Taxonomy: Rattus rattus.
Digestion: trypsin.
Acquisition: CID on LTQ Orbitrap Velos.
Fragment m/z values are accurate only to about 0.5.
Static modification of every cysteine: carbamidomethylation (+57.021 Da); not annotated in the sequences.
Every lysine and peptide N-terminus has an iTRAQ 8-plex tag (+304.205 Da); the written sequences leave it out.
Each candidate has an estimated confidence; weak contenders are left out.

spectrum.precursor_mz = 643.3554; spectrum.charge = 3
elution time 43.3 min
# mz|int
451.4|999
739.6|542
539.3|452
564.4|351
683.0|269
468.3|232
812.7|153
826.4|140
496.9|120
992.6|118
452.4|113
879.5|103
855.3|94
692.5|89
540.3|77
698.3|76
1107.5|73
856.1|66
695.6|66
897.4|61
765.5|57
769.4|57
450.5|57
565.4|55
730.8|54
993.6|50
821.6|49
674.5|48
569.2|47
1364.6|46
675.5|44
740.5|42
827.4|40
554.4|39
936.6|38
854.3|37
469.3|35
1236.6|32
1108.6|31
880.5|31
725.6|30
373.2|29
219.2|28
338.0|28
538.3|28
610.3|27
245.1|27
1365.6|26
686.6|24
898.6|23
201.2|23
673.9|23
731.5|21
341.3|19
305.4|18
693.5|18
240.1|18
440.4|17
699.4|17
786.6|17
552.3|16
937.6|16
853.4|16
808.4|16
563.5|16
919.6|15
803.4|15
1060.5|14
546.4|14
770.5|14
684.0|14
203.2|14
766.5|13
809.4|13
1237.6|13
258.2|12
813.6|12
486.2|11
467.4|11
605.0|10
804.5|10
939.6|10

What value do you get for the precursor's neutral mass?
M = (m/z − 1.00728) × 3 = 1927.044 Da.

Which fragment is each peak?
451.4 (y(1) +K) | 564.4 (y(2) +I) | 692.5 (y(3) +Q) | 821.6 (y(4) +E) | 936.6 (y(5) +D) | 695.6 (y(9)^2) | 468.3 (b(1) +Y) | 539.3 (b(2) +A) | 765.5 (b(4) +PE) | 879.5 (b(5) +N) | 992.6 (b(6) +L) | 496.9 (b(6)^2) | 1107.5 (b(7) +D) | 554.4 (b(7)^2) | 1236.6 (b(8) +E) | 1364.6 (b(9) +Q) | 683.0 (b(9)^2) | 739.6 (b(10)^2 +I) | 673.9 (b(9)-H2O^2) | 452.4 (y(1) iso1) | 469.3 (b(1) iso1) | 540.3 (b(2) iso1) | 565.4 (y(2) iso1) | 693.5 (y(3) iso1) | 766.5 (b(4) iso1) | 880.5 (b(5) iso1) | 937.6 (y(5) iso1) | 993.6 (b(6) iso1) | 1108.6 (b(7) iso1) | 1237.6 (b(8) iso1) | 1365.6 (b(9) iso1)

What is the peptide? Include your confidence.
YAPENLDEQIK
How sure: 0.99

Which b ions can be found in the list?
b1, b2, b4, b5, b6, b7, b8, b9 and b10.